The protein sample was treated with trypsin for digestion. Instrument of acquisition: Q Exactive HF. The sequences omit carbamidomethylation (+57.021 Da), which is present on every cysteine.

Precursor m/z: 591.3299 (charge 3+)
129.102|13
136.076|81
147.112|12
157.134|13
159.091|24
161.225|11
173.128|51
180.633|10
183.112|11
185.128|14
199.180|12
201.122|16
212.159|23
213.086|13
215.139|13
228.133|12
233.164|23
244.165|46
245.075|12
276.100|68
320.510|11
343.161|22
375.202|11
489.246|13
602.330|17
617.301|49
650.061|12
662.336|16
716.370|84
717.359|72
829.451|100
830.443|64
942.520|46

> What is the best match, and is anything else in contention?
TFRPDVLLLDINMPK (near certain)

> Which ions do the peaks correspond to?
129.10: y1-H2O
147.11: y1
213.09: PD internal
228.13: IN internal
244.17: y2
343.16: DIN internal
375.20: y3
489.25: y4
602.33: y5
617.30: b5
716.37: b6
717.36: y6
829.45: b7
830.44: y7

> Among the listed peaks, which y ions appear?
y1, y2, y3, y4, y5, y6 and y7.

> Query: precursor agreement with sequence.
The theoretical m/z is 591.3307, which gives an error of -1.3 ppm.

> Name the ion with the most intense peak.
At m/z 829.451 the ion is b7, which denotes the first 7 residues (TFRPDVL), charge 1+.